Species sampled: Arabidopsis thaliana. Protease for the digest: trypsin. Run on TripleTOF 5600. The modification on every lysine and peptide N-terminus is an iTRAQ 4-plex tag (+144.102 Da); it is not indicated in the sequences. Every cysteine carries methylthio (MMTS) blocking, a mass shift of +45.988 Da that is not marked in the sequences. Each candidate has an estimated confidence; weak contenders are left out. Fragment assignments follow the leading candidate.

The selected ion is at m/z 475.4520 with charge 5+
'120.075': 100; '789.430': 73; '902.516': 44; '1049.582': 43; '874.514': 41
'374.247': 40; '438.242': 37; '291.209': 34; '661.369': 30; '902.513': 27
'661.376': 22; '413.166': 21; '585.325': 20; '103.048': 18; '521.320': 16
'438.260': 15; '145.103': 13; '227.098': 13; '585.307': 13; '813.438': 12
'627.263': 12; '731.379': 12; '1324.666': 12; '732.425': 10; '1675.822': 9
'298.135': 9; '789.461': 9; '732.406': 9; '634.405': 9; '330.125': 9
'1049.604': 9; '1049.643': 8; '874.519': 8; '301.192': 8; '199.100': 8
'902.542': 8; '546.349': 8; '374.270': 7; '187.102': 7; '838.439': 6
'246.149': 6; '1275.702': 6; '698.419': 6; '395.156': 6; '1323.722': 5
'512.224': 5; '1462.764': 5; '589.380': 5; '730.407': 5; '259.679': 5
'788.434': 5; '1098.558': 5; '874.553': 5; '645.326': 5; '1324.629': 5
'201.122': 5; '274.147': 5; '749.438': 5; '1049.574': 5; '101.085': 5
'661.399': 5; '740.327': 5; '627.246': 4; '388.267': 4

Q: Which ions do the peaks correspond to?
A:
789.430	b5
902.516	b6
1049.582	b7
438.242	y2
291.209	y1
661.376	b3
413.166	internal-PEAD
585.325	y3
521.320	y3-CH4SO
813.438	y5
627.263	internal-PEADVD
731.379	b11(2+)
1324.666	y10
1675.822	b13
732.406	b4
634.405	y4-CH4SO
874.519	a6
546.349	b2
838.439	b13(2+)
1275.702	b9
1098.558	y8
274.147	b1

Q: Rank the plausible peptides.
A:
* EKDAGIFPEADVDLFM[Oxidation]K (0.99)

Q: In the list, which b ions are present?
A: b1, b2, b3, b4, b5, b6, b7, b9, b11 and b13.

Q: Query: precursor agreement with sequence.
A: Calculated m/z 475.4533 implies an error of -2.7 ppm.

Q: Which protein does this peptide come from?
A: ABC transporter G family member 35 (ABCG35, Q7PC86), residues 287 to 303 (other genes whose proteins hold it: 5).

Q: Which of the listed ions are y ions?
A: y1, y2, y3, y5, y8 and y10.